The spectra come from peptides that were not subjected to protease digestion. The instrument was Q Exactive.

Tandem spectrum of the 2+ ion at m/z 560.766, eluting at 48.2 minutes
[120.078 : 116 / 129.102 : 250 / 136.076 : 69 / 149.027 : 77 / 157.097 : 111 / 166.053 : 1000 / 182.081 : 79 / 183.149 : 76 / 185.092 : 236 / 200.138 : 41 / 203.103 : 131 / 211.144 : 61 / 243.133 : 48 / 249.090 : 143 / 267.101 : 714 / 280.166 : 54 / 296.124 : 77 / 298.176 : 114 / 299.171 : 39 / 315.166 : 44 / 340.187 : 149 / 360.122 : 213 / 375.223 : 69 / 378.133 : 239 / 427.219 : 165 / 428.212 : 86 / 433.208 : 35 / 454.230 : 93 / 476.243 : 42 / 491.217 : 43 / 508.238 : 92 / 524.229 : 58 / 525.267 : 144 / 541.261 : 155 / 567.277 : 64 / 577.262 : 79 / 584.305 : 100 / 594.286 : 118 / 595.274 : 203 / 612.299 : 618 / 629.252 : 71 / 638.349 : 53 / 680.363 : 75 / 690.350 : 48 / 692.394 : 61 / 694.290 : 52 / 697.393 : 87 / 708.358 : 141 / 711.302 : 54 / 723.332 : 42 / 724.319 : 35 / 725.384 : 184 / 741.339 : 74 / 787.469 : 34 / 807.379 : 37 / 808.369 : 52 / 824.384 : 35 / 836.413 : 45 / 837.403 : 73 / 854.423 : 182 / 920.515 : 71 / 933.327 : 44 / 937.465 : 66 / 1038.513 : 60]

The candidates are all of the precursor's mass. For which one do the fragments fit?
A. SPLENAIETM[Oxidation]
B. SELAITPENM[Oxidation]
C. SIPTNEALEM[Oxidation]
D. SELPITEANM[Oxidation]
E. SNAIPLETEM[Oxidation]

A, sequence SPLENAIETM[Oxidation]. Matched b and y ions: 9 for A, 1 for B, 2 for C, 2 for D and 2 for E.

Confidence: 99%
Annotation: 166.053 y1, 267.101 y2, 185.092 b2, 298.176 b3, 427.219 b4, 541.261 b5, 612.299 b6, 725.384 b7, 854.423 b8, 203.103 y2-CH4SO, 249.090 y2-H2O, 378.133 y3-H2O, 491.217 y4-H2O, 280.166 b3-H2O, 524.229 b5-NH3, 594.286 b6-H2O, 595.274 b6-NH3, 708.358 b7-NH3, 836.413 b8-H2O, 837.403 b8-NH3, 937.465 b9-H2O, 157.097 a2, 584.305 a6, 183.149 internal PL-CO, 211.144 internal PL, 243.133 internal LE, 299.171 internal NAI, 340.187 internal PLE, 428.212 internal LENA, 454.230 internal PLEN, 525.267 internal PLENA, 638.349 internal PLENAI